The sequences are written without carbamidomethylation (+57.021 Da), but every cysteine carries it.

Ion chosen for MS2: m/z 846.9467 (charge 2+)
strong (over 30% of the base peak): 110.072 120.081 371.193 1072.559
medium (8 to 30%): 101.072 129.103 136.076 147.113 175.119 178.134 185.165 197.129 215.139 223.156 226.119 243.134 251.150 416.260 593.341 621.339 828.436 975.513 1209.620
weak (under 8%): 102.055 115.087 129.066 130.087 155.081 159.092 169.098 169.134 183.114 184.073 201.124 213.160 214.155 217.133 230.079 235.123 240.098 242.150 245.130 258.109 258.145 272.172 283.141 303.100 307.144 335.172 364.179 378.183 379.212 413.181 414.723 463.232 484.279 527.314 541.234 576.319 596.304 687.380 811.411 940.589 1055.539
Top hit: IEQLHPFPWEQLR
How sure: 0.99
Mods: none | Chemical formula: C80H117N21O20 | Matched intensity: 67% | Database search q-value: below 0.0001 | Protein match: 2-oxoglutarate dehydrogenase, mitochondrial (tca-7, Q7SC30) | Protein's organism: Neurospora crassa | Residues whose order the peaks leave open: I1-E2, P8-E10, Q11-L12
Ions assigned: immonium Q = 101.072, immonium E = 102.055, immonium H = 110.072, immonium F = 120.081, immonium W = 159.092, y1+ = 175.119, int(QL-CO) = 214.155, a2+ = 215.139, int(PF-CO) = 217.133, int(LH-CO) = 223.156, int(EQ-H2O) = 240.098, int(QL) = 242.150, b2+ = 243.134, int(PF) = 245.130, int(LH) = 251.150, int(EQ) = 258.109, b3+ = 371.193, int(QLH) = 379.212, int(PWE) = 413.181, y6++ = 414.723, y3+ = 416.260, b4+ = 484.279, a5+ = 593.341, y9-H2O++ = 596.304, b5+ = 621.339, y6-NH3+ = 811.411, y6+ = 828.436, y7+ = 975.513, y8-NH3+ = 1055.539, y8+ = 1072.559, y9+ = 1209.620

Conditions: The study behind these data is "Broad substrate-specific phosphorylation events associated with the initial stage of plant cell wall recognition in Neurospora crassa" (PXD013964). Sample origin: Neurospora crassa. Recorded for this sample: strain: FGSC 2489; genotype: wild type; medium: Vogel's salts, pre-grown on 2% sucrose; treatment: D-galacturonic acid + L-rhamnose; dose: 1 mM each; time: 2 minute. Enzyme: trypsin. For these measurements the instrument was Q Exactive.